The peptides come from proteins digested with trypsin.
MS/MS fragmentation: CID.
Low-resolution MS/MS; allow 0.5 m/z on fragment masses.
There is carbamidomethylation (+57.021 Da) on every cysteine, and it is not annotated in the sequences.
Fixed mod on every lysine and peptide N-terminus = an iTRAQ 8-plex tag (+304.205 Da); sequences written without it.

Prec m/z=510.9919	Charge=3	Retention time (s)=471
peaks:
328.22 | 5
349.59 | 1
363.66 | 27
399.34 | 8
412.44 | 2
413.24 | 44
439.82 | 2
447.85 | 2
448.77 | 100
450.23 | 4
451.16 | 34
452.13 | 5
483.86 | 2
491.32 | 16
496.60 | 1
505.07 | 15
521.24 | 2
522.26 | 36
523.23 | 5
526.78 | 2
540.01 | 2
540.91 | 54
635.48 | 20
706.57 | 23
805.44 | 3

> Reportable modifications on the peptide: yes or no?
Negative.

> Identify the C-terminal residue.
K, lysine.

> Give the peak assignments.
451.16 [y1] | 522.26 [y2] | 635.48 [y3] | 706.57 [y4] | 805.44 [y5] | 328.22 [b3^2+] | 363.66 [b4^2+] | 413.24 [b5^2+] | 448.77 [b6^2+] | 540.91 [b8^2+] | 452.13 [y1 isotope]

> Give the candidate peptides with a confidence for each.
VHNAVALAK
Match probability: 99%
Could also be: none close

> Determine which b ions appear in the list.
b3, b4, b5, b6 and b8.

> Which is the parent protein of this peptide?
Methionine--tRNA ligase, cytoplasmic (MES1, P00958), residues 150 to 158.